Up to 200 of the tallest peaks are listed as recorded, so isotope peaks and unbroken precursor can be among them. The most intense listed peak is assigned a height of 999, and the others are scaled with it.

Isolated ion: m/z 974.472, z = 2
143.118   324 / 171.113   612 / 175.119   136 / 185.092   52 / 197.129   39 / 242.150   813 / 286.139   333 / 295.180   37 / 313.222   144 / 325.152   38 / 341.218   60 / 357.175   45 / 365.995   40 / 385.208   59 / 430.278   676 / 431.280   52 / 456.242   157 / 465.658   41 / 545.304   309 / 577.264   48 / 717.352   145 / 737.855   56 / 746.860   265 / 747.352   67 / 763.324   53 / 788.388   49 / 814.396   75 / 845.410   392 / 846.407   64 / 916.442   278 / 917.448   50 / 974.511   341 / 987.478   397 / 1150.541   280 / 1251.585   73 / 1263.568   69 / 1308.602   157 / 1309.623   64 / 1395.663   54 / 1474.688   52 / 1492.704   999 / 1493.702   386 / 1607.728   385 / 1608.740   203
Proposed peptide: AVAVDPSGTYAAGAGDDGVVR 99%
PTMs: none
Formula: C82H130N24O31
Theoretical neutral mass: 1946.9334 Da
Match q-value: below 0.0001
From protein: WD domain G-beta repeat/PBS lyase HEAT-like repeat protein (MXAN_0142, Q1DFZ8)
Location: 141-161
Organism: Myxococcus xanthus
Matched peaks: 175.119 y1, 430.278 y4, 545.304 y5, 717.352 y7, 788.388 y8, 845.410 y9, 916.442 y10, 987.478 y11, 1150.541 y12, 1251.585 y13, 1308.602 y14, 1395.663 y15, 1492.704 y16, 746.860 y16²⁺, 1607.728 y17, 171.113 b2, 242.150 b3, 341.218 b4, 456.242 b5, 1474.688 y16-H2O, 737.855 y16-H2O²⁺, 143.118 a2, 313.222 a4, 185.092 internal-PS, 286.139 internal-AVD, 385.208 internal-VAVD, 577.264 internal-PSGTYA, 431.280 y4 M+1, 846.407 y9 M+1, 917.448 y10 M+1, 1493.702 y16 M+1, 1608.740 y17 M+1

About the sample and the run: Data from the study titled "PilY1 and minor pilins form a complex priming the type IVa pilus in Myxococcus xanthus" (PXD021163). The sample was obtained from Myxococcus xanthus DK 1622. Proteins were proteolysed with trypsin. Measurements were performed with Q Exactive as the instrument.